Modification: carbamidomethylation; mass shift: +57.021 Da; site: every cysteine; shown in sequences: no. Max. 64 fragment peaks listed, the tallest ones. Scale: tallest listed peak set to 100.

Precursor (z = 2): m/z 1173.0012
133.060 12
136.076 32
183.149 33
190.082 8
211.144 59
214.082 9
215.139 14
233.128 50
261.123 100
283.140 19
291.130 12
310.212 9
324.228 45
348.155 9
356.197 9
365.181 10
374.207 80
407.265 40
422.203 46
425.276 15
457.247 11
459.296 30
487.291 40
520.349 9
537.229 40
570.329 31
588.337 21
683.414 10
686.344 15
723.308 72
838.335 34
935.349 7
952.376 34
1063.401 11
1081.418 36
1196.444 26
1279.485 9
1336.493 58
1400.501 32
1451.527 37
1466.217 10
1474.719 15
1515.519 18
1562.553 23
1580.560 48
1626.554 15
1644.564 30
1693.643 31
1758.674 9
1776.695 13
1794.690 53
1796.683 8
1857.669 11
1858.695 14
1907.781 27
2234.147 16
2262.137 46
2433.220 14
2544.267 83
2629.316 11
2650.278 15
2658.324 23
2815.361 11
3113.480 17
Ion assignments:
| m/z | ion |
|---|---|
| 365.181 | y2 +W[Dioxidation]K |
| 422.203 | y3 +G |
| 537.229 | y4 +D |
| 723.308 | y5 +W |
| 838.335 | y6 +D |
| 952.376 | y7 +N |
| 1081.418 | y8 +E |
| 1196.444 | y9 +D |
| 1400.501 | y11 +GM[Oxidation] |
| 1515.519 | y12 +D |
| 1644.564 | y13 +E |
| 1858.695 | y15 +TI |
| 261.123 | b2 +YP |
| 374.207 | b3 +I |
| 487.291 | b4 +I |
| 588.337 | b5 +T |
| 348.155 | y2-NH3 |
| 935.349 | y7-NH3 |
| 1063.401 | y8-H2O |
| 1279.485 | y10-CH4SO |
| 1451.527 | y12-CH4SO |
| 1626.554 | y13-H2O |
| 1907.781 | y16-CH4SO |
| 356.197 | b3-H2O |
| 570.329 | b5-H2O |
| 683.414 | b6-H2O |
| 233.128 | a2 |
| 459.296 | a4 |
| 183.149 | int(PI-CO) |
| 211.144 | int(PI) |
| 215.139 | int(IT) |
| 324.228 | int(PII) |
| 425.276 | int(PIIT) |
| 136.076 | immonium Y |
Interpretation: YPIITIEDGM[Oxidation]DENDWDGW[Dioxidation]K
Probability: 90%
Mods: oxidation on M10 and dioxidation on W18
Monoisotopic mass: 2343.9842 Da
Bond coverage: 15 of 18
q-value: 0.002
Order not shown by the fragments: Y1-P2, G9-M10, W18-K19

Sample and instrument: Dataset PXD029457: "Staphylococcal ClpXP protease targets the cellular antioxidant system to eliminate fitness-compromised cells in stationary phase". The sample derives from Staphylococcus aureus. The digestion used trypsin. Instrument = Orbitrap Fusion Lumos.